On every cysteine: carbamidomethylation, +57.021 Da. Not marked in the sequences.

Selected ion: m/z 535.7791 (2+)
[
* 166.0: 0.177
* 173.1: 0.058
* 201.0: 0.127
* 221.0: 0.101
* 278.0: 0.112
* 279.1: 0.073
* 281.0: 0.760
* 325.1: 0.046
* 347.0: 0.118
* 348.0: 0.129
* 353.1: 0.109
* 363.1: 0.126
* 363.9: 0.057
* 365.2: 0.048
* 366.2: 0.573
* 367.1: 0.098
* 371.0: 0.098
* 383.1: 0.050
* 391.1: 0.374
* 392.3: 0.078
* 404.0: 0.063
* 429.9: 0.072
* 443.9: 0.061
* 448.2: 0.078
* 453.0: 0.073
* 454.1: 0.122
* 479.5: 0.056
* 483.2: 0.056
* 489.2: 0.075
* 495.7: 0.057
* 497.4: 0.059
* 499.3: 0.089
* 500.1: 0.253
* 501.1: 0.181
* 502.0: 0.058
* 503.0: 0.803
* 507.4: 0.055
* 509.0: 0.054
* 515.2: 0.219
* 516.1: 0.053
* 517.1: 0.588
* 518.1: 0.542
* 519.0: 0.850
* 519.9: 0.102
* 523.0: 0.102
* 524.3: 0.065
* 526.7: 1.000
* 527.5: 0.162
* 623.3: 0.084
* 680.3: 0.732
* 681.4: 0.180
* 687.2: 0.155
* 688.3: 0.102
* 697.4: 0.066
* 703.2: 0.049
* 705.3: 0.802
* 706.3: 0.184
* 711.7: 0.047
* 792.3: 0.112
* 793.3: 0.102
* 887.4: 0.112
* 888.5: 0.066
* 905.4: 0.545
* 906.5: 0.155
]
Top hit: GYGLGSGISLF
How sure: high
Modified residues: none
Molecular formula: C50H75N11O15
Theoretical neutral mass: 1069.5444 Da
Error: -0.7 ppm
Backbone bonds with an ion: 7 of 10
Observed mass: 1069.544 Da
Fragment assignments:
[
* 166.0: 0.177 = y1
* 173.1: 0.058 = ?
* 201.0: 0.127 = ?
* 221.0: 0.101 = b2
* 278.0: 0.112 = b3
* 279.1: 0.073 = ?
* 281.0: 0.760 = ?
* 325.1: 0.046 = ?
* 347.0: 0.118 = ?
* 348.0: 0.129 = ?
* 353.1: 0.109 = ?
* 363.1: 0.126 = a4
* 363.9: 0.057 = ?
* 365.2: 0.048 = ?
* 366.2: 0.573 = y3
* 367.1: 0.098 = y3 13C
* 371.0: 0.098 = ?
* 383.1: 0.050 = ?
* 391.1: 0.374 = b4
* 392.3: 0.078 = b4 13C
* 404.0: 0.063 = ?
* 429.9: 0.072 = ?
* 443.9: 0.061 = ?
* 448.2: 0.078 = b5
* 453.0: 0.073 = ?
* 454.1: 0.122 = ?
* 479.5: 0.056 = ?
* 483.2: 0.056 = ?
* 489.2: 0.075 = ?
* 495.7: 0.057 = ?
* 497.4: 0.059 = ?
* 499.3: 0.089 = ?
* 500.1: 0.253 = ?
* 501.1: 0.181 = ?
* 502.0: 0.058 = ?
* 503.0: 0.803 = ?
* 507.4: 0.055 = ?
* 509.0: 0.054 = ?
* 515.2: 0.219 = ?
* 516.1: 0.053 = ?
* 517.1: 0.588 = b6-H2O
* 518.1: 0.542 = ?
* 519.0: 0.850 = ?
* 519.9: 0.102 = ?
* 523.0: 0.102 = ?
* 524.3: 0.065 = ?
* 526.7: 1.000 = precursor-H2O++
* 527.5: 0.162 = ?
* 623.3: 0.084 = y6
* 680.3: 0.732 = y7
* 681.4: 0.180 = y7 13C
* 687.2: 0.155 = ?
* 688.3: 0.102 = ?
* 697.4: 0.066 = ?
* 703.2: 0.049 = ?
* 705.3: 0.802 = b8
* 706.3: 0.184 = b8 13C
* 711.7: 0.047 = ?
* 792.3: 0.112 = b9
* 793.3: 0.102 = ?
* 887.4: 0.112 = b10-H2O
* 888.5: 0.066 = b10-H2O 13C
* 905.4: 0.545 = b10
* 906.5: 0.155 = b10 13C
]

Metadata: The enzyme used for digestion was trypsin. How were the ions fragmented? By CID. Low-resolution MS/MS; allow 0.5 m/z on fragment masses.